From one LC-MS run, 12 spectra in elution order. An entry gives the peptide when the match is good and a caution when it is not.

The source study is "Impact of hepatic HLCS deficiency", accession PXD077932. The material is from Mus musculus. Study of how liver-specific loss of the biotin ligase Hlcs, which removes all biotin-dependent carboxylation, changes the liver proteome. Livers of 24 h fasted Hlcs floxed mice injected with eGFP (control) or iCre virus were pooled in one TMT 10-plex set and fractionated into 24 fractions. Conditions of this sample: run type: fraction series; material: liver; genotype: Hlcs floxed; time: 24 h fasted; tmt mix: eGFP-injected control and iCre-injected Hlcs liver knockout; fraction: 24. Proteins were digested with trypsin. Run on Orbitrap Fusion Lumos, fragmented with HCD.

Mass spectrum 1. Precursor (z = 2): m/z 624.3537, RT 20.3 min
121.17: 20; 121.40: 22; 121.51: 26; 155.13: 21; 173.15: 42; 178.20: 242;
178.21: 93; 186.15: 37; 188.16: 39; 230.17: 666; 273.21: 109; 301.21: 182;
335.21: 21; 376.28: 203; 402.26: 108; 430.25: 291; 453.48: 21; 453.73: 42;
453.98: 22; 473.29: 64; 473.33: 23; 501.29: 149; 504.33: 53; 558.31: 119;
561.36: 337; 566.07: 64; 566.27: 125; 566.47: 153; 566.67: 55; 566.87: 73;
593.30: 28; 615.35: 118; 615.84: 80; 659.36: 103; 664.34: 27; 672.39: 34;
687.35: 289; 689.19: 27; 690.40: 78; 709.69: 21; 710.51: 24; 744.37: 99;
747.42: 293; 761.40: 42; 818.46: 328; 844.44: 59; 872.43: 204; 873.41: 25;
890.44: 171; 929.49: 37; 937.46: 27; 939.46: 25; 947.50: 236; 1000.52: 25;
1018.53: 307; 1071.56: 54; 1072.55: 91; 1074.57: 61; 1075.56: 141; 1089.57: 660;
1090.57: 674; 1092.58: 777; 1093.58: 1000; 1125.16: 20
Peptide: (tmt)-AEAGEGQK(tmt)
Reliability: very high, 99%
Competing matches: none in contention
Chemical formula: C47[13C]8H92N12[15N]2O18
Measured neutral mass: 1246.693 Da
Fragment assignments:
y1	376.28
y2	504.33
y3	561.36
y4	690.40
y5	747.42
y6	818.46
y7	947.50
b1	301.21
b2	430.25
b3	501.29
b4	558.31
b5	687.35
b6	744.37
b7	872.43
y4-H2O	672.39
y7-H2O	929.49
a1	273.21
a2	402.26
a3	473.29
a5	659.36
a7	844.44
precursor-H2O++	615.35
precursor-NH3++	615.84
tag ion	230.17

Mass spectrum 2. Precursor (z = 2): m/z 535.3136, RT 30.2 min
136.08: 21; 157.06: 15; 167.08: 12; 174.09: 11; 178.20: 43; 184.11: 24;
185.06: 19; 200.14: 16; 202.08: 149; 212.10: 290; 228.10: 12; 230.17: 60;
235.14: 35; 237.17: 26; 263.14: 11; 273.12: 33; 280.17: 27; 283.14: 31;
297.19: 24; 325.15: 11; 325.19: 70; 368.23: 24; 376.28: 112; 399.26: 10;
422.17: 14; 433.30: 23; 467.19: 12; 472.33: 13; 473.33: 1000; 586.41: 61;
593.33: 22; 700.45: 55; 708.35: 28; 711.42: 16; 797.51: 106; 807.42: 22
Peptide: SNAPNIPK(tmt)
Reliability: very high, 99%
Competing matches: none in contention
Chemical formula: C44[13C]4H81N12[15N]O14
Measured neutral mass: 1068.613 Da
Fragment assignments:
y1	376.28
y2	473.33
y3	586.41
y4	700.45
y5	797.51
y5++	399.26
b2	202.08
b3	273.12
b2-NH3	185.06
b5-NH3	467.19
a2	174.09
int(PN-CO)	184.11
int(PN)	212.10
int(NAP)	283.14
int(PNI)	325.19
tag ion	230.17

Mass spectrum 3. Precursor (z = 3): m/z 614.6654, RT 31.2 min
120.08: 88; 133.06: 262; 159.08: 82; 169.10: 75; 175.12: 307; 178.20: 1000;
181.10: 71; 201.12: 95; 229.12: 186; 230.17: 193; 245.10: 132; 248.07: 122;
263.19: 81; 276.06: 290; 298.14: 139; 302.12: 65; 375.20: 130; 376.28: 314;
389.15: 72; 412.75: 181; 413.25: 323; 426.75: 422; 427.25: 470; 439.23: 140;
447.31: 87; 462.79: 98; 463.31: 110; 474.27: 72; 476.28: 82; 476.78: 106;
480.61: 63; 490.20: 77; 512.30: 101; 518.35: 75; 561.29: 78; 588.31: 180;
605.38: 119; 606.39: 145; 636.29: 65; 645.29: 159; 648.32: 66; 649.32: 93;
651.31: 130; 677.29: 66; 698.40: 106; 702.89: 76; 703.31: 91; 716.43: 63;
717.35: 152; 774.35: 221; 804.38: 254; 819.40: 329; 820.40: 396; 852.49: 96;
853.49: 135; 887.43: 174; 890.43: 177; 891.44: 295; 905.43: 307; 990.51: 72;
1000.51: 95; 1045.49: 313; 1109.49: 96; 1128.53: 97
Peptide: (tmt)-RETVHVAPAPDTYR via the M+1 peak
Reliability: low, 60%
Competing matches: none in contention
Measured neutral mass: 1840.974 Da (M+1 peak)
Fragment assignments:
y1	175.12
y3	439.23
y5	651.31
y7	819.40
y8	890.43
b5	852.49
b5++	426.75
b6++	476.28
b4-NH3	698.40
tag ion	230.17
b5++ isotope	427.25
b6++ isotope	476.78
y7 isotope	820.40
b5 isotope	853.49
y8 isotope	891.44

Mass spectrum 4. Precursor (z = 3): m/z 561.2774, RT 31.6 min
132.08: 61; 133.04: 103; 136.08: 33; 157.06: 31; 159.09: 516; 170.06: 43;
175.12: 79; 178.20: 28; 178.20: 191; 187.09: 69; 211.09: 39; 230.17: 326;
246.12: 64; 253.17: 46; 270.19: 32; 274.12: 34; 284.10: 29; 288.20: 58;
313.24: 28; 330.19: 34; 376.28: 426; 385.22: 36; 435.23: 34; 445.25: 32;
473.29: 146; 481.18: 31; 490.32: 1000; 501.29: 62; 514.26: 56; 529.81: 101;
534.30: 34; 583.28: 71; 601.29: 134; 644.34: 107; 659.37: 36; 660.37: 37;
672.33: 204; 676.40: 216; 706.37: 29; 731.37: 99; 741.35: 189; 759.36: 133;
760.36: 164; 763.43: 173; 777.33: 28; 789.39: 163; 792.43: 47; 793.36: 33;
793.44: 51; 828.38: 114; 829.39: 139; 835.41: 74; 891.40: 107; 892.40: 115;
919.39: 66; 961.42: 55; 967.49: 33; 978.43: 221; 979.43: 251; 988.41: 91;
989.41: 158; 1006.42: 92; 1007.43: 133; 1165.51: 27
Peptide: IRDESASC(cam)SWNK(tmt)
Reliability: very high, 99%
Competing matches: none in contention
Chemical formula: C67[13C]4H113N20[15N]O24S
Measured neutral mass: 1680.810 Da
Fragment assignments:
y1	376.28
y2	490.32
y3	676.40
y4	763.43
b2	270.19
b3	385.22
b4	514.26
b5	601.29
b6	672.33
b7	759.36
b8	919.39
b9	1006.42
y2-NH3	473.29
y3-NH3	659.37
y3-NH3++	330.19
b2-NH3	253.17
b5-H2O	583.28
b7-H2O	741.35
b9-H2O	988.41
a6	644.34
a7	731.37
a8	891.40
a9	978.43
int(SW-CO)	246.12
int(SW)	274.12
imm C(cam)	133.04
imm W	159.09
tag ion	230.17
a8 isotope	892.40
a9 isotope	979.43

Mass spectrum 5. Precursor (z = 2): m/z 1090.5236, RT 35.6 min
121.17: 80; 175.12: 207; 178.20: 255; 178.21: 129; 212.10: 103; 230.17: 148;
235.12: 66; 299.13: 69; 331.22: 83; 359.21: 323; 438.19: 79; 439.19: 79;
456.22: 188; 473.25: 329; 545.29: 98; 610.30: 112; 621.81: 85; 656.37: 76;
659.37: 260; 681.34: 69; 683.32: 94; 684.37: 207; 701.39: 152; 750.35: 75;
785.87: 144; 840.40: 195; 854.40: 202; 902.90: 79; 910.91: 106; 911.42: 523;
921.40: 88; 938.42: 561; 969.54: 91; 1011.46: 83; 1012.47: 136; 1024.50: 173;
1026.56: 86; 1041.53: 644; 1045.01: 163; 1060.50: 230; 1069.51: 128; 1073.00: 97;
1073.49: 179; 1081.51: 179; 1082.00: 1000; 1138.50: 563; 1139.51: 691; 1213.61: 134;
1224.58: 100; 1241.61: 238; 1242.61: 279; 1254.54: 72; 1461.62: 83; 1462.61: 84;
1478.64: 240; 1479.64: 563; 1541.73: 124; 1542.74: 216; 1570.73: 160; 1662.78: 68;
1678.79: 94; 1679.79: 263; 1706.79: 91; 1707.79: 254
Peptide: (tmt)-EWRPQDAEPC(cam)AHPNSR via the M+1 peak
Reliability: very high, 99%
Competing matches: none in contention
Chemical formula: C89[13C]4H140N29[15N]O29S
Measured neutral mass: 2179.033 Da (M+1 peak)
Fragment assignments:
y1	175.12
y4	473.25
y5	610.30
y6	681.34
y8	938.42
y10	1138.50
y13	1478.64
y15++	910.91
b1	359.21
b2	545.29
b3	701.39
b6	1041.53
b8	1241.61
b12	1706.79
y4-NH3	456.22
y8-NH3	921.40
y13-NH3	1461.62
b3-NH3	684.37
b6-NH3	1024.50
b8-NH3	1224.58
a1	331.22
a8	1213.61
a12	1678.79
precursor-NH3++	1081.51
int(PNS)	299.13
tag ion	230.17
y15++ isotope	911.42
precursor-NH3++ isotope	1082.00
y10 isotope	1139.51
b8 isotope	1242.61
y13 isotope	1479.64
a12 isotope	1679.79
b12 isotope	1707.79

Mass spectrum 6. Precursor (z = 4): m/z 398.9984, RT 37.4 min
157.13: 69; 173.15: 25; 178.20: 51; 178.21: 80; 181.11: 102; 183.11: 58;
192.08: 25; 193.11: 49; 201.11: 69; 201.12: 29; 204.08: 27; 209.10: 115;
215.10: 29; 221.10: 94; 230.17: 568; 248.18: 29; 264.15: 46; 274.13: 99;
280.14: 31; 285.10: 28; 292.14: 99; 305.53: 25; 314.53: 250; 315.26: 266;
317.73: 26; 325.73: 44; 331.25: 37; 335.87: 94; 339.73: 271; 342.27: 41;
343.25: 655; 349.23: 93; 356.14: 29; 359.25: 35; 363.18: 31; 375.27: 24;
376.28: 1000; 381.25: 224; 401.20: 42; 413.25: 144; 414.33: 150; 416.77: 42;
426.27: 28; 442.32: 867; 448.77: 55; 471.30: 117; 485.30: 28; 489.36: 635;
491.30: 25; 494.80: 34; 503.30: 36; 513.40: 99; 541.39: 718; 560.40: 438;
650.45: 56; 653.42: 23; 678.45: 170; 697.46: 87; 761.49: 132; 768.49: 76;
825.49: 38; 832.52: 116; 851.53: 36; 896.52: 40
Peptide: (tmt)-IVVHM(ox)AHALK(tmt)
Reliability: very high, 99%
Competing matches: none in contention
Chemical formula: C67[13C]8H127N17[15N]2O16S
Measured neutral mass: 1591.964 Da
Fragment assignments:
y1	376.28
y2	489.36
y3	560.40
y4	697.46
y4++	349.23
y5	768.49
b1	343.25
b2	442.32
b3	541.39
b4	678.45
b4++	339.73
b5	825.49
b5++	413.25
b6	896.52
b6++	448.77
y1-NH3	359.25
y6-CH4SO	851.53
b5-CH4SO	761.49
b6-CH4SO	832.52
a1	315.26
a2	414.33
a3	513.40
a4	650.45
int(AH-CO)	181.11
int(AH)	209.10
int(AHA)	280.14
int(HM(ox))	285.10
int(HM(ox)A)	356.14
tag ion	230.17

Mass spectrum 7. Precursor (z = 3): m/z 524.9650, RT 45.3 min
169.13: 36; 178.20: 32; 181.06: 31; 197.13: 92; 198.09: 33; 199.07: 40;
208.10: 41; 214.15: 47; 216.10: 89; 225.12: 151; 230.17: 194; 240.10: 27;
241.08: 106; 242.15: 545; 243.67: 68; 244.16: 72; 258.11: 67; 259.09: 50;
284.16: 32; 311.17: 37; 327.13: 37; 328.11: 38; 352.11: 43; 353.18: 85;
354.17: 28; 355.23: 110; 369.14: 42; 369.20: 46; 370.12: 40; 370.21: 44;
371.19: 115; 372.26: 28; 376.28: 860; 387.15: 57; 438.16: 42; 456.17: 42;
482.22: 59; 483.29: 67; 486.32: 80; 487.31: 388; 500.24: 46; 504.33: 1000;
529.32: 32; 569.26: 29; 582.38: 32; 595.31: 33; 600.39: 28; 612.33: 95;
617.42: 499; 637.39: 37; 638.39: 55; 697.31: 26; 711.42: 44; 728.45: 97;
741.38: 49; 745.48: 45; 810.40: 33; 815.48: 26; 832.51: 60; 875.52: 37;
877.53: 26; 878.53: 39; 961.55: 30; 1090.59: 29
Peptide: LQLQEESQLQK(tmt)
Reliability: very high, 99%
Competing matches: none in contention
Chemical formula: C65[13C]4H118N17[15N]O23
Measured neutral mass: 1571.873 Da
Fragment assignments:
y1	376.28
y2	504.33
y3	617.42
y4	745.48
y5	832.51
y6	961.55
y7	1090.59
b2	242.15
b3	355.23
b4	483.29
b5	612.33
b6	741.38
y2-H2O	486.32
y2-NH3	487.31
y2-NH3++	244.16
y3-NH3	600.39
y4-NH3	728.45
y5-NH3	815.48
b2-NH3	225.12
b5-NH3	595.31
b7-H2O	810.40
a2	214.15
int(SQ-H2O)	198.09
int(SQ)	216.10
int(QE-H2O)	240.10
int(EE-H2O)	241.08
int(QE)	258.11
int(EE)	259.09
int(LQE-H2O)	353.18
int(QEE-H2O)	369.14
int(QLQ)	370.21
int(LQE)	371.19
int(QEE)	387.15
int(LQEE)	500.24
tag ion	230.17

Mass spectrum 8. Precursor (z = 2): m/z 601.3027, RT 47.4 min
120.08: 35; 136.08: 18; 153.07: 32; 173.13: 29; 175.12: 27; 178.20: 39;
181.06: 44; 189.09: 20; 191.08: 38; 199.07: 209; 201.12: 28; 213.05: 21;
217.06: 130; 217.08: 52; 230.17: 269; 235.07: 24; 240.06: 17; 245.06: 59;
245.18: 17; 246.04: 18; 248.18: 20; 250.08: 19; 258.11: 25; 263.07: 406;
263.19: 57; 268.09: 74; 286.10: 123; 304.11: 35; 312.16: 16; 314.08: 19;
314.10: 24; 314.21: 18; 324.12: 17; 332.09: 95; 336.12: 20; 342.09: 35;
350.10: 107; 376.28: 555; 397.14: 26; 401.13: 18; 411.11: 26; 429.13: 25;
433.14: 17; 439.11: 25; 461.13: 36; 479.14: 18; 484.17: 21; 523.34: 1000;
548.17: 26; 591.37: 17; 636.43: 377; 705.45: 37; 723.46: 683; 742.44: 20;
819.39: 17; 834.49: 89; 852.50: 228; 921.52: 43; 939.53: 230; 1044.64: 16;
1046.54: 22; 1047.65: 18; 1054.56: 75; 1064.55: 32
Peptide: M(ox)DSESLFK(tmt)
Reliability: very high, 99%
Competing matches: none in contention
Chemical formula: C49[13C]4H85N10[15N]O18S
Measured neutral mass: 1200.591 Da
Fragment assignments:
y1	376.28
y2	523.34
y3	636.43
y4	723.46
y5	852.50
y6	939.53
y7	1054.56
b2	263.07
b3	350.10
b4	479.14
y4-H2O	705.45
y5-H2O	834.49
y6-H2O	921.52
b2-CH4SO	199.07
b2-H2O	245.06
b3-CH4SO	286.10
b3-H2O	332.09
b4-H2O	461.13
b5-H2O	548.17
a2	235.07
int(SL-CO)	173.13
int(SE-CO)	189.09
int(SL)	201.12
int(SE)	217.08
int(SES)	304.11
imm F	120.08
tag ion	230.17

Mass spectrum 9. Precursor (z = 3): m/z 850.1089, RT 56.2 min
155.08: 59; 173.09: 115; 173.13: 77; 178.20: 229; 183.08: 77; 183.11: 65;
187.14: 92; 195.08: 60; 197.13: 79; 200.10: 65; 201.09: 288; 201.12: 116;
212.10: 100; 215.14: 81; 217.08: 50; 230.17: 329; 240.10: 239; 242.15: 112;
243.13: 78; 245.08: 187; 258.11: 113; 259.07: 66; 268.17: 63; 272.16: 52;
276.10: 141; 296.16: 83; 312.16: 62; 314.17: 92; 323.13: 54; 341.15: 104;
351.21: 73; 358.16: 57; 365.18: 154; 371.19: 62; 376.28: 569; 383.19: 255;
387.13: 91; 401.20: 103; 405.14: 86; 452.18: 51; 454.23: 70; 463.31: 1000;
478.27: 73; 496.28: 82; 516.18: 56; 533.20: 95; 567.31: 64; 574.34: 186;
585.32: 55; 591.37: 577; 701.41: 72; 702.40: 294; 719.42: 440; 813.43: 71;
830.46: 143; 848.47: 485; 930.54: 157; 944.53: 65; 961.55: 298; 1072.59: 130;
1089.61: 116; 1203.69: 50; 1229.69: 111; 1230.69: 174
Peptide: EALSLAQM(ox)QEQTLQLEQQSK(tmt)
Reliability: very high, 99%
Competing matches: none in contention
Chemical formula: C104[13C]4H183N28[15N]O39S
Measured neutral mass: 2547.305 Da
Fragment assignments:
y1	376.28
y2	463.31
y3	591.37
y4	719.42
y5	848.47
y6	961.55
y7	1089.61
b2	201.09
b3	314.17
b4	401.20
b6	585.32
y3-NH3	574.34
y4-H2O	701.41
y4-NH3	702.40
y4-H2O++	351.21
y5-H2O	830.46
y6-NH3	944.53
y7-NH3	1072.59
b2-H2O	183.08
b3-H2O	296.16
b4-H2O	383.19
b5-H2O	496.28
b6-H2O	567.31
a2	173.09
int(LS-CO)	173.13
int(LS-H2O)	183.11
int(TL-CO)	187.14
int(TL-H2O)	197.13
int(AQ)	200.10
int(LS)	201.12
int(TL)	215.14
int(QE-H2O)	240.10
int(LQ)	242.15
int(LE)	243.13
int(QE)	258.11
int(ALS)	272.16
int(QM(ox))	276.10
int(QLE)	371.19
int(M(ox)QE-H2O)	387.13
int(M(ox)QE)	405.14
int(QM(ox)QE)	533.20
tag ion	230.17

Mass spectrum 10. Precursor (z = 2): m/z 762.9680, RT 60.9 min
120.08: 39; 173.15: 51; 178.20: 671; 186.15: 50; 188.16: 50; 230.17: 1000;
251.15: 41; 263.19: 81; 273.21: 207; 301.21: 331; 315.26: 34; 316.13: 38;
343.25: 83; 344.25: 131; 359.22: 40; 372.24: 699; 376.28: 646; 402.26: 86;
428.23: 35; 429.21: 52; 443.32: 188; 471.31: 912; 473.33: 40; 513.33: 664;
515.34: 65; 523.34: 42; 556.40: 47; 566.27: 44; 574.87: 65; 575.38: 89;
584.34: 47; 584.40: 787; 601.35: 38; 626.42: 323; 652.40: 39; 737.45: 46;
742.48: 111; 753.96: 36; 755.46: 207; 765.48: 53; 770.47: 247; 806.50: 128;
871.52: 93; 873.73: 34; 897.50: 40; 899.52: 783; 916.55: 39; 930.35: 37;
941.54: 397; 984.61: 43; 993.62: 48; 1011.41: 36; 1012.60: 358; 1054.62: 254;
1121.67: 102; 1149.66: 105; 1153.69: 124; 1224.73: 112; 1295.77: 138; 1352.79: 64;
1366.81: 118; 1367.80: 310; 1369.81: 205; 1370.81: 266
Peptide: (tmt)-AAVLWELHK(tmt)
Reliability: very high, 99%
Competing matches: none in contention
Chemical formula: C67[13C]8H119N15[15N]2O16
Measured neutral mass: 1523.921 Da
Fragment assignments:
y1	376.28
y2	513.33
y3	626.42
y4	755.46
y5	941.54
y6	1054.62
y7	1153.69
y8	1224.73
b1	301.21
b2	372.24
b3	471.31
b4	584.40
b5	770.47
b6	899.52
b7	1012.60
b8	1149.66
y4-H2O	737.45
a1	273.21
a2	344.25
a3	443.32
a4	556.40
a5	742.48
a6	871.52
a7	984.61
a8	1121.67
precursor-H2O++	753.96
int(LH)	251.15
int(WE)	316.13
int(LWE)	429.21
int(WELH)	566.27
tag ion	230.17

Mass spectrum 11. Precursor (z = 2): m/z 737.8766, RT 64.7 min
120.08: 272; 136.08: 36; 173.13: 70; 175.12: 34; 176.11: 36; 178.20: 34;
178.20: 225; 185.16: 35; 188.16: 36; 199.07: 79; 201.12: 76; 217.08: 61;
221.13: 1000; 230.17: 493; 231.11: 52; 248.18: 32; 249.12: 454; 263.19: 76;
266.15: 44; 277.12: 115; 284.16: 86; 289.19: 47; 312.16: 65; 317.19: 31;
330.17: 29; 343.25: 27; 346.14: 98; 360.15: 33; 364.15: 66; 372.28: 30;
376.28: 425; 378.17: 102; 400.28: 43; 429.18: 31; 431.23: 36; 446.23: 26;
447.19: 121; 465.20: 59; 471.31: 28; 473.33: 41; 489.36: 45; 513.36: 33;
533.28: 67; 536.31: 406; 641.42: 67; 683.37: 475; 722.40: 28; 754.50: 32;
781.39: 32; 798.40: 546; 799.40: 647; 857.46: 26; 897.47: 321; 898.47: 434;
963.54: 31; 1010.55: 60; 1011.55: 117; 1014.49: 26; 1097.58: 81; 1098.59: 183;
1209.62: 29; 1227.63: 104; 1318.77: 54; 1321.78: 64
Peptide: TFESLVDFC(cam)K(tmt)
Reliability: very high, 99%
Competing matches: none in contention
Chemical formula: C64[13C]4H104N13[15N]O20S
Measured neutral mass: 1473.739 Da
Fragment assignments:
y1	376.28
y2	536.31
y3	683.37
y4	798.40
y5	897.47
y6	1010.55
y7	1097.58
b2	249.12
b3	378.17
b4	465.20
b2-H2O	231.11
b3-H2O	360.15
b4-H2O	447.19
a2	221.13
int(SL-CO)	173.13
int(ES-H2O)	199.07
int(SL)	201.12
int(ES)	217.08
int(FE)	277.12
int(ESL-H2O)	312.16
int(ESL)	330.17
int(FES-H2O)	346.14
int(FES)	364.15
imm F	120.08
tag ion	230.17

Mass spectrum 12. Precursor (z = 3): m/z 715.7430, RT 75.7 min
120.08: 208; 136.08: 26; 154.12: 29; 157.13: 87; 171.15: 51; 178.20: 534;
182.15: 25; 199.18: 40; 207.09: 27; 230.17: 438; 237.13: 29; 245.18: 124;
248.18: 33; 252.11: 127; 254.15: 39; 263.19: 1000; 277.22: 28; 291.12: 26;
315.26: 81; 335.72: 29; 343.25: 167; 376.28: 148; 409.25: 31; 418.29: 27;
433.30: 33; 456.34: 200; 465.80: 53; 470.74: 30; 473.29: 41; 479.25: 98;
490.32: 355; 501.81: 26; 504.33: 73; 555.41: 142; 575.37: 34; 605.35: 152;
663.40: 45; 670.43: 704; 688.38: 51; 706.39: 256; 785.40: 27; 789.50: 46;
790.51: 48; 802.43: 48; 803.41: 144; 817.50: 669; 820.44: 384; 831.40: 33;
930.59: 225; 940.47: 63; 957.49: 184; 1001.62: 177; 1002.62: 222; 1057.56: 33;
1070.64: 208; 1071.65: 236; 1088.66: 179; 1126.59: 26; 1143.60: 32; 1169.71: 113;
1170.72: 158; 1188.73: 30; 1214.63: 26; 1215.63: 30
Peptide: (tmt)-LIVDFLASVHNTDNK(tmt) via the M+1 peak
Reliability: very high, 99%
Competing matches: none in contention
Chemical formula: C91[13C]8H160N22[15N]2O28
Measured neutral mass: 2144.207 Da (M+1 peak)
Fragment assignments:
y1	376.28
y2	490.32
y3	605.35
y4	706.39
y5	820.44
y6	957.49
y6++	479.25
y8	1143.60
y9	1214.63
b1	343.25
b2	456.34
b3	555.41
b4	670.43
b5	817.50
b6	930.59
b7	1001.62
b8	1088.66
y2-NH3	473.29
y4-H2O	688.38
y5-H2O	802.43
y5-NH3	803.41
y6-NH3	940.47
y6-NH3++	470.74
b8-H2O	1070.64
b9-H2O	1169.71
a1	315.26
a5	789.50
int(VH)	237.13
int(HN)	252.11
imm F	120.08
tag ion	230.17
a5 isotope	790.51
b7 isotope	1002.62
b8-H2O isotope	1071.65
b9-H2O isotope	1170.72
y9 isotope	1215.63